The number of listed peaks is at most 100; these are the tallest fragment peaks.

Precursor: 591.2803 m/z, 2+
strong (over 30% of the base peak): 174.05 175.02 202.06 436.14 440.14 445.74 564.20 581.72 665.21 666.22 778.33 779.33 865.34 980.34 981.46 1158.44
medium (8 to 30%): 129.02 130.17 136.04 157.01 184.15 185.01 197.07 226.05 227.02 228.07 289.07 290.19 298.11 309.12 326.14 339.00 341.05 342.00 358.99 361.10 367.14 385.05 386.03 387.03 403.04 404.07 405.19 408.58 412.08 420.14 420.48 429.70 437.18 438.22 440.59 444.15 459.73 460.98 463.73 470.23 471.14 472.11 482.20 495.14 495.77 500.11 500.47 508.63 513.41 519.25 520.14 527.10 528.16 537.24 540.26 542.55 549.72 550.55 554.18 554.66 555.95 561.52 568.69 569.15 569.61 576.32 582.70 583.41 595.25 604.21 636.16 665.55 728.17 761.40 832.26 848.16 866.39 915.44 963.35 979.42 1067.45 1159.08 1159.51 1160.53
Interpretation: NSDSLTQFNR
Conf.: 99%
Also possible: -
Modified residues: none
Elemental formula: C48H76N16O19
Calculated monoisotopic mass: 1180.5473 Da
Cleavages seen: 7 of 9
Protein: GMP synthase [glutamine-hydrolyzing] (guaA, Q117L8)
Residues: 50-59
Protein's organism: Trichodesmium erythraeum
Neutral mass: 1180.546 Da
What each peak is: 157.01 y1-H2O, 174.05 a2, 202.06 b2, 289.07 y2 or a3, 386.03 b4-H2O, 404.07 b4, 436.14 y3, 437.18 y3 13C, 500.11 b5-NH3, 564.20 y4, 665.21 y5, 778.33 y6, 779.33 y6 13C, 865.34 y7, 866.39 y7 13C, 963.35 y8-NH3, 980.34 y8, 981.46 y8 13C, 1067.45 y9

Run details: Taxon: Trichodesmium erythraeum IMS101. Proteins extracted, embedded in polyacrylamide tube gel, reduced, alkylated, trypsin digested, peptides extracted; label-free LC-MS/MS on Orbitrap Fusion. Sample details: strain: IMS101. The proteins were cleaved with trypsin. Instrument = Orbitrap Fusion. Fragments were measured at unit resolution, so match them within 0.5 m/z.